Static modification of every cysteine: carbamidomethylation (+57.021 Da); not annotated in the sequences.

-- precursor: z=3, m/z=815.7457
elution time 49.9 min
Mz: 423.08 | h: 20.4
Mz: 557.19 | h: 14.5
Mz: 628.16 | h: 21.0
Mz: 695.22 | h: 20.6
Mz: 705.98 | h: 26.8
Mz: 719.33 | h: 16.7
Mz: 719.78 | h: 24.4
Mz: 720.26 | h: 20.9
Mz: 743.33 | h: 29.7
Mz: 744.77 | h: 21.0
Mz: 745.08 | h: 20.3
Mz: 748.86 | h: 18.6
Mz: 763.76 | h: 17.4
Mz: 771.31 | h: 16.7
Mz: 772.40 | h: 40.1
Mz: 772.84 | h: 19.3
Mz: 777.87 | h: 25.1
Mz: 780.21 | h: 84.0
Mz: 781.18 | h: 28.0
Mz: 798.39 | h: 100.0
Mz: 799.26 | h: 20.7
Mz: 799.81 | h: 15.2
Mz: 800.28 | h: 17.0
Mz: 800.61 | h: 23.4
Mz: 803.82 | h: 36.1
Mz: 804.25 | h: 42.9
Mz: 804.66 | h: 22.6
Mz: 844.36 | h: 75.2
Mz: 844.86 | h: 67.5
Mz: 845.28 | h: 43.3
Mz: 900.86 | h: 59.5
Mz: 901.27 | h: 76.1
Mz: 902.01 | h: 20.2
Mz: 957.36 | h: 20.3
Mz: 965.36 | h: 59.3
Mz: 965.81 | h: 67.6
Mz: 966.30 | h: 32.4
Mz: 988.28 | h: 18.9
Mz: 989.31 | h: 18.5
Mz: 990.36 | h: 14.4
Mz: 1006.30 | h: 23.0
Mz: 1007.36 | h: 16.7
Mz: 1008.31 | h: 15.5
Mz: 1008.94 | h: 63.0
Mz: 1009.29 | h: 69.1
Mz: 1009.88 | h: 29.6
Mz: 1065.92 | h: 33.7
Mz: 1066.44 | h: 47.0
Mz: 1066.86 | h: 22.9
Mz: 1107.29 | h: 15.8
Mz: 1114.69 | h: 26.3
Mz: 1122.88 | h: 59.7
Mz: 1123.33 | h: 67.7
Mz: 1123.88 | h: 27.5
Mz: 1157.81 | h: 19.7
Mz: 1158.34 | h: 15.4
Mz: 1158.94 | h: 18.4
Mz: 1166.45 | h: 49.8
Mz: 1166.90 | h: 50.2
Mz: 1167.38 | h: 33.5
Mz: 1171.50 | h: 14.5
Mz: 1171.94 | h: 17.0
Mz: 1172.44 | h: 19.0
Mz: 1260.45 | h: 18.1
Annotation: nothing assigned
Peptide call: not identified
Observed mass: 2444.215 Da

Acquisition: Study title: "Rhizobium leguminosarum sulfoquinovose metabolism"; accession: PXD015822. The material is from Rhizobium cf. leguminosarum. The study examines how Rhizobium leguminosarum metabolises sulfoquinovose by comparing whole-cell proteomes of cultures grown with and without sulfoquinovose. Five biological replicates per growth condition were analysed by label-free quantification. Conditions of this sample: material: whole cell lysate; treatment: sulfoquinovose. The digestion used trypsin. Acquisition details: instrument LTQ Orbitrap Elite, fragmentation CID. Low-resolution MS/MS; allow 0.5 m/z on fragment masses.